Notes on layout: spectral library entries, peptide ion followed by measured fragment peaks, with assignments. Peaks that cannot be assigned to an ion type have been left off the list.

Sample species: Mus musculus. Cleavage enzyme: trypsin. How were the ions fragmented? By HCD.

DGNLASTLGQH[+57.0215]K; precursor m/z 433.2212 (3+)
BEGIN PEAKS
131.082 / 7 AS-CO internal
145.061 / 48 a2+
147.113 / 9 y1+
157.134 / 15 LA-CO internal
159.076 / 8 AS internal
161.092 / 9 ST-CO internal
172.072 / 21 GN internal
173.055 / 44 b2+
185.129 / 13 LA internal
189.087 / 10 ST internal
200.139 / 28 NL-CO internal
228.134 / 12 NL internal
263.640 / 6 y4++
269.088 / 12 b3-H2O+
287.098 / 34 b3+
299.172 / 5 NLA internal
320.183 / 21 y5++
323.183 / 9 y2-H2O+
341.192 / 44 y2+
361.700 / 9 y6-H2O++
370.706 / 21 y6++
380.164 / 7 GQH[+57.0215] internal
405.215 / 7 y7-H2O++
414.222 / 63 y7++
440.735 / 7 y8-H2O++
449.742 / 41 y8++
469.251 / 7 y3+
506.285 / 15 y9++
508.260 / 6 y4-H2O+
526.273 / 100 y4+
639.357 / 54 y5+
740.405 / 32 y6+
809.427 / 7 y7-H2O+
810.412 / 6 y7-NH3+
827.435 / 48 y7+
898.467 / 21 y8+
END PEAKS
How sure: 85%